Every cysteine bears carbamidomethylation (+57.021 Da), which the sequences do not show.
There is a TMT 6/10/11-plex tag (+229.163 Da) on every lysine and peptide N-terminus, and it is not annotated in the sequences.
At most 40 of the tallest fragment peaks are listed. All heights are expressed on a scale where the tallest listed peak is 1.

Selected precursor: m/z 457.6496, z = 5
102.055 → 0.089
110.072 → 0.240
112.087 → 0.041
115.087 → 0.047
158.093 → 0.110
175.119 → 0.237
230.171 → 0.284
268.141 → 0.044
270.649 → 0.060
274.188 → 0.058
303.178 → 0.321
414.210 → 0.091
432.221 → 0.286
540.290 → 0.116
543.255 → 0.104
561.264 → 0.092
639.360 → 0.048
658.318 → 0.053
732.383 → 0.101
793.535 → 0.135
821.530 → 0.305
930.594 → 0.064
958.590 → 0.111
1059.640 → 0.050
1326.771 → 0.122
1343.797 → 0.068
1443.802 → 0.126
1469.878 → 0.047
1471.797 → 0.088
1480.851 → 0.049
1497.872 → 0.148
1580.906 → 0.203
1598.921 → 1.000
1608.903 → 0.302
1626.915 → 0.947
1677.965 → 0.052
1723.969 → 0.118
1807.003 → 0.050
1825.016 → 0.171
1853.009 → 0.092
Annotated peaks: 102.055 (imm(E)), 110.072 (imm(H)), 112.087 (imm(R-NH3)), 158.093 (y1-NH3), 175.119 (y1), 230.171 (cleaved tag), 303.178 (y3), 414.210 (y4-H2O), 432.221 (y4), 543.255 (y5-H2O), 561.264 (y5), 658.318 (y6), 793.535 (a3), 821.530 (b3), 930.594 (a4), 958.590 (b4), 1059.640 (b5), 1326.771 (b7-NH3), 1343.797 (b7), 1469.878 (a9), 1480.851 (b9-NH3), 1497.872 (b9), 1598.921 (a10), 1608.903 (b10-H2O), 1626.915 (b10), 1723.969 (b11), 1825.016 (a12), 1853.009 (b12)
Best hit: SFKHTQRPGEPEEGAR [firm]
Mods: only the fixed ones
Molecular formula: C93[13C]8H160N28[15N]2O30
Precursor mass error: -0.4 ppm
Intensity explained: 85%
Bond coverage: 10 of 15
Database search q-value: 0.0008
Source protein: Insulin receptor substrate 1 (IRS1, P35568)
Protein positions: 770-785
Organism: Homo sapiens
Neutral mass: 2283.212 Da

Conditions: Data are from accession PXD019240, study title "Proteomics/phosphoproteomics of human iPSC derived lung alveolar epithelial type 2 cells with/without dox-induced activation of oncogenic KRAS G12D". Organism(s): Homo sapiens. Sample conditions: strain: iPSC line with NKX2-1 GFP and SFTPC tdTomato reporters; material: iPSC-derived alveolar epithelial type 2 cells; genotype: doxycycline-inducible KRAS G12D in AAVS1; extract: whole proteome; tmt mix: doxycycline vs vehicle. Digestion of the proteins employed trypsin. Acquired on Q Exactive HF-X. Fragments with a clear isotope pattern were recalculated as singly charged ions.